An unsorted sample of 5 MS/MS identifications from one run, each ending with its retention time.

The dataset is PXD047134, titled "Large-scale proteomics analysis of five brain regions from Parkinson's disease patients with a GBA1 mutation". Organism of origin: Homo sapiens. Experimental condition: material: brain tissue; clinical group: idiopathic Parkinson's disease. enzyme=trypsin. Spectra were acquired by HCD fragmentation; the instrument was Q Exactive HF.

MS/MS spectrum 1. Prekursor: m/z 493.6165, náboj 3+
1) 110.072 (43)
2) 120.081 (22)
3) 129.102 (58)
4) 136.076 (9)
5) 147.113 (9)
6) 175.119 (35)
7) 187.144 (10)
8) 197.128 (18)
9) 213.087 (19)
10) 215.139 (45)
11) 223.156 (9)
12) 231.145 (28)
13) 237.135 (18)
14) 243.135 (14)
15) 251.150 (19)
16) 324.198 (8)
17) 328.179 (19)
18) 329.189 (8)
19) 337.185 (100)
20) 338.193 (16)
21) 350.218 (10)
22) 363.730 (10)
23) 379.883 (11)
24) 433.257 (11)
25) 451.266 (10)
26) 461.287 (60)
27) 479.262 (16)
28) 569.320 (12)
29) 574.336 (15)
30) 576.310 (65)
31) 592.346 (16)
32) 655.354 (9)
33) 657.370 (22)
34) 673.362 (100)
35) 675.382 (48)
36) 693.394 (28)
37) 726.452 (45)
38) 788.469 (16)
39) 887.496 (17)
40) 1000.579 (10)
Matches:
  EIVHLTLPDGTKR (0.99)
Fragment matches: 110.072: immonium H | 175.119: y1 | 213.087: internal PD | 215.139: a2 | 223.156: internal HL-28 | 231.145: y4^2+ | 237.135: internal VH | 243.135: b2 | 251.150: internal HL | 328.179: y6-18^2+ | 337.185: y6^2+ | 338.193: b6-18^2+ | 350.218: internal IVH | 379.883: y10^3+ | 451.266: a4 | 461.287: y4 | 479.262: b4 | 569.320: y10^2+ | 574.336: b5-18 | 576.310: y5 | 592.346: b5 | 655.354: y6-18 | 673.362: y6 | 675.382: b6-18 | 693.394: b6 | 788.469: b7-18 | 887.496: y8 | 1000.579: y9
Elution time: 107.2 minutes

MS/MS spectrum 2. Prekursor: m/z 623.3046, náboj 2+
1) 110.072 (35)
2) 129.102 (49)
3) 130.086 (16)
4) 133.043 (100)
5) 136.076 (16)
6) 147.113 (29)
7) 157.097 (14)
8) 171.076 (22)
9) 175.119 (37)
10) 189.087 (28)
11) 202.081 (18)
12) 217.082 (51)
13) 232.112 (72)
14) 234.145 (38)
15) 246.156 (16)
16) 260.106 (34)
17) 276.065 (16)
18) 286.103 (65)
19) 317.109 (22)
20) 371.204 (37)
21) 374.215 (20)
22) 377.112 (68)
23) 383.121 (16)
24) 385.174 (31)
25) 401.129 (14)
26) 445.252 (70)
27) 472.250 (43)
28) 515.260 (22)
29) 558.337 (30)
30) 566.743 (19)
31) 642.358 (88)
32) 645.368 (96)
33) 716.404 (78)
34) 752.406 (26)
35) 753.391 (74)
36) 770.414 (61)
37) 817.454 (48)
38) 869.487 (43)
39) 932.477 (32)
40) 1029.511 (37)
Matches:
  TDC[Carbamidomethyl]VQGLTHSK (0.90)
Fragment matches: 110.072: immonium H | 129.102: y1-18 | 130.086: y1-17 | 133.043: immonium C(cam) | 147.113: y1 | 189.087: a2 | 217.082: b2 | 232.112: internal C[Carbamidomethyl]V-28 | 234.145: y2 | 260.106: internal C[Carbamidomethyl]V | 276.065: internal DC[Carbamidomethyl] | 371.204: y3 | 377.112: b3 | 472.250: y4 | 515.260: y9^2+ | 642.358: y6 | 752.406: y7-18 | 753.391: y7-17 | 770.414: y7 | 869.487: y8 | 1029.511: y9
Elution time: 56.5 minutes

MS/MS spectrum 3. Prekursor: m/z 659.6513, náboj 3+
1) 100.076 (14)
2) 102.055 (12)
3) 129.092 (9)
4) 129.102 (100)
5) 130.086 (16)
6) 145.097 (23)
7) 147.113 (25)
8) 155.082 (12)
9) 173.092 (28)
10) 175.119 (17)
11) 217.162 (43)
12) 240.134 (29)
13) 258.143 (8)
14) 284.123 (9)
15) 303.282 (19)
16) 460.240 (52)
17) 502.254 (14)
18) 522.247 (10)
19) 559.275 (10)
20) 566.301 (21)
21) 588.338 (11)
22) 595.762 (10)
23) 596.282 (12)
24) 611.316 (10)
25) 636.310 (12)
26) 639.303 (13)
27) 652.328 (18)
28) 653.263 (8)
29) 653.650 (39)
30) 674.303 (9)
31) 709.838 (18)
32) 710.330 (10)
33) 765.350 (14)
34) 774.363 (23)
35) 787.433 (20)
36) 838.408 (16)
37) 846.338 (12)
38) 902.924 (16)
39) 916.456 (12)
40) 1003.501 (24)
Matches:
  ATEKEN[Deamidated]GDKSEAQKPSEK (0.99)
Fragment matches: 102.055: immonium E | 129.102: y1-18 | 130.086: y1-17 | 145.097: a2 | 147.113: y1 | 155.082: b2-18 | 173.092: b2 | 258.143: y2-18 | 284.123: b3-18 | 460.240: y4 | 502.254: y9^2+ | 559.275: b5 | 566.301: y10^2+ | 588.338: y5 | 595.762: b11^2+ | 652.328: y12^2+ | 653.650: precursor-18^3+ | 674.303: b6 | 709.838: y13^2+ | 765.350: y14-18^2+ | 774.363: y14^2+ | 787.433: y7 | 838.408: y15^2+ | 846.338: b8 | 902.924: y16^2+ | 916.456: y8 | 1003.501: y9
Elution time: 13.7 minutes

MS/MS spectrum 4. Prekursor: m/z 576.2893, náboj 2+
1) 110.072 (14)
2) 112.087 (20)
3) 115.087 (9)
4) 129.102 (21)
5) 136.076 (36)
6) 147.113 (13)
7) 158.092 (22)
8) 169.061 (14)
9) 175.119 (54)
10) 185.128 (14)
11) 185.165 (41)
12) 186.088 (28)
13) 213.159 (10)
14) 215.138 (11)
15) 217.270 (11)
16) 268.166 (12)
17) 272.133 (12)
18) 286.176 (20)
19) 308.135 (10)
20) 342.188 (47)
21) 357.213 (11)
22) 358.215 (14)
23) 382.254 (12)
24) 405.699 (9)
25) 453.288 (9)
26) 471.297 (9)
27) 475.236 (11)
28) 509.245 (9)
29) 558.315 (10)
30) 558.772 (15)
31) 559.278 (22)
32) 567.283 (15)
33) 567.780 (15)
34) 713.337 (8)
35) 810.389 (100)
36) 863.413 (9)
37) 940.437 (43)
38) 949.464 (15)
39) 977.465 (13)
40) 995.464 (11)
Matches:
  GQRPGFGYGGR (0.99)
Fragment matches: 112.087: immonium R-17 | 136.076: immonium Y | 158.092: a2 | 169.061: b2-17 | 175.119: y1 | 186.088: b2 | 272.133: y3-17 | 342.188: b3 | 405.699: y8^2+ | 475.236: y9-17^2+ | 509.245: y5 | 567.283: precursor-18^2+ | 567.780: precursor-17^2+ | 713.337: y7 | 810.389: y8 | 863.413: b8 | 949.464: y9-17 | 977.465: b10
Elution time: 45.4 minutes

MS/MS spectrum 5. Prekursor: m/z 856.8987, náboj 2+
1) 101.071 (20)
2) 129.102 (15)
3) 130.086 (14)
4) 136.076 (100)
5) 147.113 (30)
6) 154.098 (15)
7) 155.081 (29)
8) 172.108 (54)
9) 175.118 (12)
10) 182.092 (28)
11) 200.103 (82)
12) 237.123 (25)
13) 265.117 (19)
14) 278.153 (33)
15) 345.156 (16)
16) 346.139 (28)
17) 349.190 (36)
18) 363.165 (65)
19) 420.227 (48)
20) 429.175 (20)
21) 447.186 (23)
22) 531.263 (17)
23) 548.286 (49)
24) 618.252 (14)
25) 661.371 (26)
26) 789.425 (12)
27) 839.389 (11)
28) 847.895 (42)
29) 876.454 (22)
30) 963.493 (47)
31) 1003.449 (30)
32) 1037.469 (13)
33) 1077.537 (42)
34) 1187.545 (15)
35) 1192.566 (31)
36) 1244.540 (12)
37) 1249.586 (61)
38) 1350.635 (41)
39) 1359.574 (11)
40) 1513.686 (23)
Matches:
  QAYTGN[Deamidated]NSSQIQAAMK (0.95)
  QAYTGNN[Deamidated]SSQIQAAMK (0.05)
These differ only in where the modification sits.
Fragment matches under the best match: 101.071: a1 | 129.102: y1-18 | 130.086: y1-17 | 136.076: immonium Y | 147.113: y1 | 172.108: a2 | 182.092: b2-18 | 200.103: b2 | 237.123: internal YT-28 | 265.117: internal YT | 278.153: y2 | 345.156: b3-18 | 346.139: b3-17 | 349.190: y3 | 363.165: b3 | 420.227: y4 | 447.186: b4-17 | 531.263: y5-17 | 548.286: y5 | 618.252: b6-18 | 661.371: y6 | 789.425: y7 | 847.895: precursor-18^2+ | 876.454: y8 | 963.493: y9 | 1077.537: y10 | 1192.566: y11 | 1249.586: y12 | 1350.635: y13 | 1513.686: y14
Elution time: 71.1 minutes